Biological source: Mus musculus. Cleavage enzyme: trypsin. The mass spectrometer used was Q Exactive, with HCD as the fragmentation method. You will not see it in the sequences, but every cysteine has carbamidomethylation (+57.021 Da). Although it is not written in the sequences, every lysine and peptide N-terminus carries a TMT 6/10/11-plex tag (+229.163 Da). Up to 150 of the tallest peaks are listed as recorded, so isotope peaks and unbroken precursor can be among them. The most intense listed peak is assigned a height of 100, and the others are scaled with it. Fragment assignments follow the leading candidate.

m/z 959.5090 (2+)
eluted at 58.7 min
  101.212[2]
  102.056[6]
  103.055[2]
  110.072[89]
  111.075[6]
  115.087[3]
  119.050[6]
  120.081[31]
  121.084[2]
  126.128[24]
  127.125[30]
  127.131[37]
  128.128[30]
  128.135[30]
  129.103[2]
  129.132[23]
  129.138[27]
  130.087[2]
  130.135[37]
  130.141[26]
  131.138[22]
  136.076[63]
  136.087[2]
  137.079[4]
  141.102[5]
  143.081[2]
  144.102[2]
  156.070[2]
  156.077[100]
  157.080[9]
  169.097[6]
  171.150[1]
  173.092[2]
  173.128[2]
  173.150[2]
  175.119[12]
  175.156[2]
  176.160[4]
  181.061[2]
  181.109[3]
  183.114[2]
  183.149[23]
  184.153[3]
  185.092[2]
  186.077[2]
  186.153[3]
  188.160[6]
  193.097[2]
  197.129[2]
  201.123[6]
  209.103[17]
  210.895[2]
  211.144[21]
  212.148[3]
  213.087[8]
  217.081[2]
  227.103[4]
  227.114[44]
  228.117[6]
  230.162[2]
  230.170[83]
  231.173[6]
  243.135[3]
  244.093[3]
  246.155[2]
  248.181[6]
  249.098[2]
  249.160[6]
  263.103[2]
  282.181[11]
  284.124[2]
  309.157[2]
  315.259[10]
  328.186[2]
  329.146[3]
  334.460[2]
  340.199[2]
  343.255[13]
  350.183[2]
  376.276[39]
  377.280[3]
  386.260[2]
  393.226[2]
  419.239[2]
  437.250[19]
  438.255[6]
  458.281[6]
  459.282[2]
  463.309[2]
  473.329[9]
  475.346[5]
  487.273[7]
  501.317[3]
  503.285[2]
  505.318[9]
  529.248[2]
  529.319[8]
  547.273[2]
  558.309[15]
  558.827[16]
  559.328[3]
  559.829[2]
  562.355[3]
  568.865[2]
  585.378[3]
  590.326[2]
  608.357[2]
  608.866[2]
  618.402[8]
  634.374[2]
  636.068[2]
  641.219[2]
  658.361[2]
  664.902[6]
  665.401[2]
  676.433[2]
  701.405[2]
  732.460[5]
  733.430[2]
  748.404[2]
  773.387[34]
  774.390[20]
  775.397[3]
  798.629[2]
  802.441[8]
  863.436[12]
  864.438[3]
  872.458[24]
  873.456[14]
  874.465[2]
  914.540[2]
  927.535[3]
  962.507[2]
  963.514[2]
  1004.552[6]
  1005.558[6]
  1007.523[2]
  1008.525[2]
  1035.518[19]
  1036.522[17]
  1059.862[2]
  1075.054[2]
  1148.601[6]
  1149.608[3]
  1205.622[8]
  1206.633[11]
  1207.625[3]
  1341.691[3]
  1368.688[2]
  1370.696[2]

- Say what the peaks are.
  156.077 [y1 +H], 227.114 [y2 +A], 340.199 [y3 +L], 437.250 [y4 +P], 343.255 [b1 +L], 529.319 [b3 +GE], 658.361 [b4 +E], 773.387 [b5 +D], 872.458 [b6 +V], 1035.518 [b7 +Y], 1148.601 [b8 +I], 1205.622 [b9 +G], 1368.688 [b10 +Y], 209.103 [y2-H2O], 419.239 [y4-H2O], 315.259 [a1], 501.317 [a3], 1007.523 [a7], 183.149 [int. LP-CO], 211.144 [int. LP], 282.181 [int. PLA], 102.056 [imm E], 110.072 [imm H], 136.076 [imm Y], 230.170 [cleaved tag], 126.128 [tag reporter], 127.125 [tag reporter], 127.131 [tag reporter], 128.128 [tag reporter], 128.135 [tag reporter], 129.132 [tag reporter], 129.138 [tag reporter], 130.135 [tag reporter], 130.141 [tag reporter], 131.138 [tag reporter], 111.075 [imm H M+1], 137.079 [imm Y M+1], 157.080 [y1 M+1], 184.153 [int. LP-CO M+1], 212.148 [int. LP M+1], 228.117 [y2 M+1], 231.173 [cleaved tag M+1], 438.255 [y4 M+1], 774.390 [b5 M+1], 775.397 [b5 M+2], 873.456 [b6 M+1], 874.465 [b6 M+2], 1008.525 [a7 M+1], 1036.522 [b7 M+1], 1149.608 [b8 M+1], 1206.633 [b9 M+1]

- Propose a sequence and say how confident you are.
  LGEEDVYIGYLPLAH (prob. 99%)